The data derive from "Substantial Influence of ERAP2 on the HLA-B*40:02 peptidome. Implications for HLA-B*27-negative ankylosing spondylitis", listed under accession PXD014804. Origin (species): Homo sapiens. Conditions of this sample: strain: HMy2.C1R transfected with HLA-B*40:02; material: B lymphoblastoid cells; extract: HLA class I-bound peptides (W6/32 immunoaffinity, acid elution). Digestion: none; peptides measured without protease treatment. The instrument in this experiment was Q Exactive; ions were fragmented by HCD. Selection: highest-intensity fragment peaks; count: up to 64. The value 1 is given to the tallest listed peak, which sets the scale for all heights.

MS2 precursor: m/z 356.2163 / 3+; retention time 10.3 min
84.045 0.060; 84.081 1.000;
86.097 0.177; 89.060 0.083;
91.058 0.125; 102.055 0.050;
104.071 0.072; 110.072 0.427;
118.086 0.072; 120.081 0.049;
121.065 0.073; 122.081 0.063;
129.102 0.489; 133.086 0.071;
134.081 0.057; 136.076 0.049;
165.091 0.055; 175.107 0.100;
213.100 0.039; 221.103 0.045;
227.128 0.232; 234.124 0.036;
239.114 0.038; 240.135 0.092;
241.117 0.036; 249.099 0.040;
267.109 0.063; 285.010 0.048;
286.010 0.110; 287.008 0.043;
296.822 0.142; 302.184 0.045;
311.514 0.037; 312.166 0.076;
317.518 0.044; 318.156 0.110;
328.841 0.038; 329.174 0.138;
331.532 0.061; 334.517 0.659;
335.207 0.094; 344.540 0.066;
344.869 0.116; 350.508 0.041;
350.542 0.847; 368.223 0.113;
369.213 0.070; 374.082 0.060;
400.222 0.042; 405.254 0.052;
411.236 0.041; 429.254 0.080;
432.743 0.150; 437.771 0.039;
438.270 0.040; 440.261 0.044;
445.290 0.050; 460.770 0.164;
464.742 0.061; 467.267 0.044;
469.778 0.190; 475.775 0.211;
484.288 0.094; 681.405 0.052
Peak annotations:
84.045: E-H2O immonium
84.081: K-NH3 immonium
86.097: L/I immonium
102.055: E immonium
110.072: H immonium
118.086: y1
121.065: b2-NH3^2
175.107: y2
240.135: b2-H2O
241.117: b2-NH3
312.166: y3
350.542: prec-NH3^3
369.213: b3-NH3
405.254: y7^2
437.771: b7-H2O^2
438.270: b7-H2O^2 M+1
440.261: y4
460.770: y8-H2O^2
469.778: y8^2
681.405: y6
Proposed sequence: KEKLQKHGV [0.99]
Elemental formula: C47H83N15O13 | Theoretical neutral mass: 1065.6295 Da | Intensity explained: 46% | Cleavages seen: 7 of 8 | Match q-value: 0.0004 | Protein match: Dehydrodolichyl diphosphate synthase complex subunit DHDDS (DHDDS, Q86SQ9) | Location: 108-116 | Protein's organism: Homo sapiens